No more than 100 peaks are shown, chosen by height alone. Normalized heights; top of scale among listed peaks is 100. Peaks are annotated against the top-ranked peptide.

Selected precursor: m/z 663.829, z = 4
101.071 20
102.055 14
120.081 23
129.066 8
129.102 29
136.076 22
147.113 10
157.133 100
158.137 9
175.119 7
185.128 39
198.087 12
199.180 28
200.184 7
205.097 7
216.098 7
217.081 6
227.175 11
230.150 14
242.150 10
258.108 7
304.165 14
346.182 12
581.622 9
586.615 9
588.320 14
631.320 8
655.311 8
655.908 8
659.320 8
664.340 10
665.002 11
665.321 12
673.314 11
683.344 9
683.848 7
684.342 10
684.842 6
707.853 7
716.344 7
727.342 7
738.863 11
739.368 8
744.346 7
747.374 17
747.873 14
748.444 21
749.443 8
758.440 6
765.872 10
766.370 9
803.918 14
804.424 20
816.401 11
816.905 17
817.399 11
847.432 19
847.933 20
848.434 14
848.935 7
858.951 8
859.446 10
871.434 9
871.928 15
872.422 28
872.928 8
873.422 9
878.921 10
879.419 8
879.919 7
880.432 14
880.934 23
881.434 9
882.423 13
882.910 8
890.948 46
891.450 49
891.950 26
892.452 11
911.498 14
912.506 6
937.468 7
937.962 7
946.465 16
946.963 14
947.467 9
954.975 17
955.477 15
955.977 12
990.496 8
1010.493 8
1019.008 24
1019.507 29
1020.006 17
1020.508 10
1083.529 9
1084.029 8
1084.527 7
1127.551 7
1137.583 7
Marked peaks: 101.071 is immonium Q; 102.055 is immonium E; 129.066 is int GA; 136.076 is immonium Y; 157.133 is a2; 158.137 is a2 iso1; 185.128 is b2; 198.087 is int QS-H2O; 216.098 is int QS; 217.081 is int SE; 242.150 is b3; 258.108 is int EGA; 346.182 is int MTL; 655.311 is b8-H2O; 659.320 is precursor-H2O++++; 673.314 is b8; 738.863 is y12-NH3++; 739.368 is y12-NH3++ iso1; 744.346 is b9; 747.374 is y12++; 747.873 is y12++ iso1; 803.918 is y13++; 804.424 is y13++ iso1; 847.432 is y14++; 847.933 is y14++ iso1; 848.434 is y14++ iso2; 848.935 is y14++ iso3; 872.422 is b10; 873.422 is b10 iso1; 882.423 is y15-NH3++; 890.948 is y15++; 891.450 is y15++ iso1; 891.950 is y15++ iso2; 892.452 is y15++ iso3; 946.465 is y16-NH3++; 946.963 is y16-NH3++ iso1; 947.467 is y16-NH3++ iso2; 954.975 is y16++; 955.477 is y16++ iso1; 955.977 is y16++ iso2; 990.496 is y17++; 1010.493 is y18-NH3++; 1019.008 is y18++; 1019.507 is y18++ iso1; 1020.006 is y18++ iso2; 1020.508 is y18++ iso3; 1083.529 is y19++; 1084.029 is y19++ iso1; 1084.527 is y19++ iso2
Top candidate: AIGSASEGAQSSLQ(deam)EVYHKSMTLKE
How sure: confident
Mods: deamidation on Q14; Molecular formula: C112H182N30O42S; Matched intensity: 60%; Backbone bonds with an ion: 10 of 24; From protein: Proteasome subunit alpha type-5 (PSMA5, P28066); Organism: Homo sapiens; Observed mass: 2651.287 Da

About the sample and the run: Sampled organism(s): Homo sapiens. Sample conditions: extract: K-GG peptide immunoprecipitation; dose: 15 mg protein input. Fragmented by HCD.